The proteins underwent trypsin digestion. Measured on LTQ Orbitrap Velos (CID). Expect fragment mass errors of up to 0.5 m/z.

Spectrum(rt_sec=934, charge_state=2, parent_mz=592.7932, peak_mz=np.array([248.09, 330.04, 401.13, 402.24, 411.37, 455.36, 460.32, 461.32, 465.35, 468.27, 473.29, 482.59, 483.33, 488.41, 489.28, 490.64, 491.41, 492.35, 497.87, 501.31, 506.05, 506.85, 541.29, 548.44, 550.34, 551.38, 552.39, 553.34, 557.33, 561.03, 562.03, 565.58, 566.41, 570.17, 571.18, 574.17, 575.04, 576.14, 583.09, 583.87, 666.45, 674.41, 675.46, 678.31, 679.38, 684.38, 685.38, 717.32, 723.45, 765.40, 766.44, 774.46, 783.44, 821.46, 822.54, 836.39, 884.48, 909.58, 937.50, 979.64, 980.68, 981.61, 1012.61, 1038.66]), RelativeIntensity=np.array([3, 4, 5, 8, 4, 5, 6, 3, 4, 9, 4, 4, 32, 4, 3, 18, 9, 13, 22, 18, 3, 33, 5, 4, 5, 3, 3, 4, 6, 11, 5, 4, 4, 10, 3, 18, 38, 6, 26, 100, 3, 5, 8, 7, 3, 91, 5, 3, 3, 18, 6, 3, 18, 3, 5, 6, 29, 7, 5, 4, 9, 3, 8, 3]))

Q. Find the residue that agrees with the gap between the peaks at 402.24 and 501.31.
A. The observed gap, 99.07, agrees with the residue mass of valine (V), 99.07.

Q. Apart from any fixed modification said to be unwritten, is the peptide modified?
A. No, nothing to report.

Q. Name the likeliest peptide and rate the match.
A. {"ATQTVSEGYTK": "99%"}

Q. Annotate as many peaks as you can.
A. 402.24 b4+; 411.37 y3+; 468.27 y4+; 473.29 a5+; 483.33 b5-H2O+; 497.87 y9-H2O++; 501.31 b5+; 506.85 y9++; 557.33 y10++; 583.87 precursor-H2O++; 666.45 y6-H2O+; 684.38 y6+; 685.38 y6+ iso1; 717.32 b7+; 765.40 y7-H2O+; 774.46 b8+; 783.44 y7+; 884.48 y8+; 937.50 b9+; 1012.61 y9+; 1038.66 b10+

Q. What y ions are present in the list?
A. y3, y4, y6, y7, y8, y9 and y10.

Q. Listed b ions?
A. b4, b5, b7, b8, b9 and b10.

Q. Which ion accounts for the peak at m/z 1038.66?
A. Ion b10+ is the peak at m/z 1038.66: the first 10 residues (ATQTVSEGYT), charge 1+.